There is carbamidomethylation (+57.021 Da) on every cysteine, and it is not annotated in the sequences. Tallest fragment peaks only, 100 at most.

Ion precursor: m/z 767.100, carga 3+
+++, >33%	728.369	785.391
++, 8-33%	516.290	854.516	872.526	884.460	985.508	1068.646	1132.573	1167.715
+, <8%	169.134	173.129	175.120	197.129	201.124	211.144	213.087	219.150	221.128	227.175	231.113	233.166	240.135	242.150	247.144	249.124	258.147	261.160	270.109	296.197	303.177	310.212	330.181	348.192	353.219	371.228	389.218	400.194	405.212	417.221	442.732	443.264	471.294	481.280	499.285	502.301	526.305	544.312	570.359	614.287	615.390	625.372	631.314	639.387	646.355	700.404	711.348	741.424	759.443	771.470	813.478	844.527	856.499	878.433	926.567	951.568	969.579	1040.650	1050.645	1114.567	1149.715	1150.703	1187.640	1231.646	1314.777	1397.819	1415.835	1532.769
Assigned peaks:
169.134 → PV-CO internal
173.129 → TV-CO internal
175.120 → y1+
197.129 → PV internal
201.124 → TV internal
211.144 → LP internal
213.087 → PD internal
219.150 → VF-CO internal
221.128 → FT-CO internal
227.175 → LL internal
231.113 → FT-H2O internal
233.166 → FL-CO internal
240.135 → b2-H2O+
242.150 → LQ internal
247.144 → VF internal
249.124 → FT internal
258.147 → b2+
261.160 → FL internal
270.109 → GPD internal
296.197 → PVV internal
303.177 → y2+
310.212 → LPV internal
330.181 → VFT-H2O internal
348.192 → VFT internal
353.219 → b3-H2O+
371.228 → b3+
389.218 → LQF internal
400.194 → y3-NH3+
405.212 → FTVG internal
417.221 → y3+
442.732 → y8++
443.264 → PVVF internal
471.294 → a4+
481.280 → b4-H2O+
499.285 → b4+
502.301 → LQFL internal
516.290 → y4+
544.312 → PVVFT internal
614.287 → y5-NH3+
631.314 → y5+
646.355 → b5+
711.348 → y6-NH3+
728.369 → y6+
741.424 → b6-H2O+
759.443 → b6+
785.391 → y7+
844.527 → a7+
854.516 → b7-H2O+
872.526 → b7+
884.460 → y8+
951.568 → b8-H2O+
969.579 → b8+
985.508 → y9+
1040.650 → a9+
1050.645 → b9-H2O+
1068.646 → b9+
1114.567 → y10-H2O+
1132.573 → y10+
1149.715 → b10-H2O+
1150.703 → b10-NH3+
1167.715 → b10+
1231.646 → y11+
1314.777 → b11+
1397.819 → b12-H2O+
1415.835 → b12+
Best match: EKLQFLLPVVFTVGPDVNQR, firm, 99%
Modifications: none
Formula: C107H171N27O29
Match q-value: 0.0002
From protein: Band 7 domain-containing protein (SMACR_07504, A0A8S8ZGI3)
Protein positions: 57-76

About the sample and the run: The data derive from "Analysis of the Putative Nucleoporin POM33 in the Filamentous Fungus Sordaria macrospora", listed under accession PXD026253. Origin (species): Sordaria macrospora. Sample details: material: mycelium; medium: biomalt maize medium (BMM), liquid; time: 3 days growth; extract: anti-TagRFP-T pulldown, in-gel tryptic digest. Protease used: trypsin. Mass spectrometer: Q Exactive HF. Note that fragments of known charge are reported as if singly charged.